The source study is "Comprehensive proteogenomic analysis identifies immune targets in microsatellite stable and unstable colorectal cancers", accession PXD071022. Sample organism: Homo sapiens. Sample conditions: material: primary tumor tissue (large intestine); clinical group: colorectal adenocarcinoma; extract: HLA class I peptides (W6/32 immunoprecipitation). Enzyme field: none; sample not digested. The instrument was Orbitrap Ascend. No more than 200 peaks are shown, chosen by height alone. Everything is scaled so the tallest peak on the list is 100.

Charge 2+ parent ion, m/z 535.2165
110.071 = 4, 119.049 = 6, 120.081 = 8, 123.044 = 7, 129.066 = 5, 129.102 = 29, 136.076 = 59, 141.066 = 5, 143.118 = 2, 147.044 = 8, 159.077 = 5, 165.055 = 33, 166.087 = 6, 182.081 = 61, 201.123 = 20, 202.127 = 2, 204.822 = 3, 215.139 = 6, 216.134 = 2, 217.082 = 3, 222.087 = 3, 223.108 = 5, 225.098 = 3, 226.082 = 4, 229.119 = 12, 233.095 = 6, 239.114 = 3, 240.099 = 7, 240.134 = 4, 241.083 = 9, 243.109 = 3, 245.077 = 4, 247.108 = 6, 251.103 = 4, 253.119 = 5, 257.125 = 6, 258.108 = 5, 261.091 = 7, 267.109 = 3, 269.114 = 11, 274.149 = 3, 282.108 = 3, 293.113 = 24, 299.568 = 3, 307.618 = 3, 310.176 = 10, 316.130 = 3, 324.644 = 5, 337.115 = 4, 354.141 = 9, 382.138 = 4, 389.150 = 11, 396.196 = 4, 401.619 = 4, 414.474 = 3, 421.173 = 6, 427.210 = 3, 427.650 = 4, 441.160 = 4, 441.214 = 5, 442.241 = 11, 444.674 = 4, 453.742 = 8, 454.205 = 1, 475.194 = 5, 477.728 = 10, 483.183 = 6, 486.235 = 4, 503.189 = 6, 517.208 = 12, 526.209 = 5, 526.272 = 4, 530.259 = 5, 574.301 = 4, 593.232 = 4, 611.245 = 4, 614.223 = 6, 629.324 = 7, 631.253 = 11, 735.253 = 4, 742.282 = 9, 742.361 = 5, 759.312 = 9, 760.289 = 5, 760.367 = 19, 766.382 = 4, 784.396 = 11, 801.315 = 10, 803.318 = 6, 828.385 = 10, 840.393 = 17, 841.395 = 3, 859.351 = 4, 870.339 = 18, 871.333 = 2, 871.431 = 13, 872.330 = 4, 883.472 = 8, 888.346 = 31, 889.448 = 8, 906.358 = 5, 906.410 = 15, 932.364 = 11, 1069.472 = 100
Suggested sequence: MEQQNQEY
Confidence in the match: firm, 99%
Next best: none
Mods: none | Formula: C43H64N12O18S | Precursor error: +0.2 ppm | Backbone bonds with an ion: 6 of 7 | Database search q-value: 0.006 | Measured neutral mass: 1068.418 Da | Residues the ladder does not order: M1-E2
Peak annotations: 182.081 y1, 136.076 imm. Y, 888.346 b7, 293.113 y2-H2O, 870.339 b7-H2O, 517.208 b4, 389.150 b3, 631.253 b5, 759.312 b6, 742.282 b6-NH3, 261.091 b2, 421.173 y3-H2O, 614.223 b5-NH3, 233.095 a2, 526.209 precursor-H2O++